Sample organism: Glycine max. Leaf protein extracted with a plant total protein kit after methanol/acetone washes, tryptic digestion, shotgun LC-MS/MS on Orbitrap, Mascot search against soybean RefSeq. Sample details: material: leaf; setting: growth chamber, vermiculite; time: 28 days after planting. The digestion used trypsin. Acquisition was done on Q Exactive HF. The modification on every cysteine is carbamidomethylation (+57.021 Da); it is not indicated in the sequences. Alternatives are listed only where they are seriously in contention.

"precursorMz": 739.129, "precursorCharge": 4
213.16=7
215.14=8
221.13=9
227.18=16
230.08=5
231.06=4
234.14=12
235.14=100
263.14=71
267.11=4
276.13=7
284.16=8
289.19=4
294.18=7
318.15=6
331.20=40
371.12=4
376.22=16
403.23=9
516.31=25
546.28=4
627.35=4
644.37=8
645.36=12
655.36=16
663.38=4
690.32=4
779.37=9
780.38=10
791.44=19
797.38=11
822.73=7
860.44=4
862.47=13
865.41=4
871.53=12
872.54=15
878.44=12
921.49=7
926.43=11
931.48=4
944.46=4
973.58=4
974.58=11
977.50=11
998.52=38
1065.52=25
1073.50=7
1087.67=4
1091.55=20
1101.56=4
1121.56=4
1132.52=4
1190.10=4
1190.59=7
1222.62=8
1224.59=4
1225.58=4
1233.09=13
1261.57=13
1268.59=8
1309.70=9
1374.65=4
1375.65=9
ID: YVILSTFPERPTTDEINDAFQGKPSK, probability 99%
Molecular formula: C133H205N33O43
Calculated mass: 2952.4869 Da
Cleavages seen: 12 of 25
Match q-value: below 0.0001
Measured neutral mass: 2952.487 Da
Fragment matches:
m/z 234.14: y2+
m/z 331.20: y3+
m/z 516.31: y5+
m/z 644.37: y6+
m/z 791.44: y7+
m/z 862.47: y8+
m/z 977.50: y9+
m/z 1091.55: y10+
m/z 1065.52: y19++
m/z 1233.09: y22++
m/z 263.14: b2+
m/z 376.22: b3+
m/z 627.35: y6-NH3+
m/z 1224.59: y22-NH3++
m/z 235.14: a2+
m/z 213.16: internal VI
m/z 227.18: internal IL
m/z 230.08: internal ND
m/z 276.13: internal FQ